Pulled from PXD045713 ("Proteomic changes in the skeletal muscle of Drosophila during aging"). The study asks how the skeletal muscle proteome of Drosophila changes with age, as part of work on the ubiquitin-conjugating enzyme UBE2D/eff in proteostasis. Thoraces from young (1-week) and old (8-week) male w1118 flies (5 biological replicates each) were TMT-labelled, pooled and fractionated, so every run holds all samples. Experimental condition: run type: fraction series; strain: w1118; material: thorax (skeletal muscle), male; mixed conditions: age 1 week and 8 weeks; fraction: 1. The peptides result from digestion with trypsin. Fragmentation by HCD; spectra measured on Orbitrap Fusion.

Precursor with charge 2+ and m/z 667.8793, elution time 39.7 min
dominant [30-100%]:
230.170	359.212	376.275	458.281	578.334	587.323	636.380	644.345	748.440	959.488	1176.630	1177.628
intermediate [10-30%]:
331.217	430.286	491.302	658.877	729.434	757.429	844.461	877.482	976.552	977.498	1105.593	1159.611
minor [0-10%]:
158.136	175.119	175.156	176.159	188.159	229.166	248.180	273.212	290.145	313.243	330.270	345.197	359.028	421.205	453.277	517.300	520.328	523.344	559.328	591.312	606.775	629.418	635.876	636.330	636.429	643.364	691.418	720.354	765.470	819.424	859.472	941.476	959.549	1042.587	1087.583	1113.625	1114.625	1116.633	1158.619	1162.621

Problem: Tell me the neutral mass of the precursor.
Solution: With 1.00728 as the proton mass, (m/z − 1.00728) × 2 = 1333.744 Da.

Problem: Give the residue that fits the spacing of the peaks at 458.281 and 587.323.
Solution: The difference is 129.042, which corresponds to glutamate (E), residue mass 129.043.

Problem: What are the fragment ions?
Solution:
230.170	tag ion
331.217	a(1)
359.212	b(1)
376.275	y(1)
430.286	a(2)
458.281	b(2)
491.302	y(2)
559.328	a(3)
578.334	y(3)
587.323	b(3)
644.345	b(4)
658.877	precursor-H2O++
691.418	y(4)
729.434	a(5)
748.440	y(5)
757.429	b(5)
844.461	b(6)
859.472	y(6)-H2O
877.482	y(6)
941.476	b(7)-H2O
959.488	b(7)
976.552	y(7)

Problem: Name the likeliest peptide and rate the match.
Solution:
  (+229.16)-EVEGISDK(+229.16)	99%

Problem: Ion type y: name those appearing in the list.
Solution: y1, y2, y3, y4, y5, y6 and y7.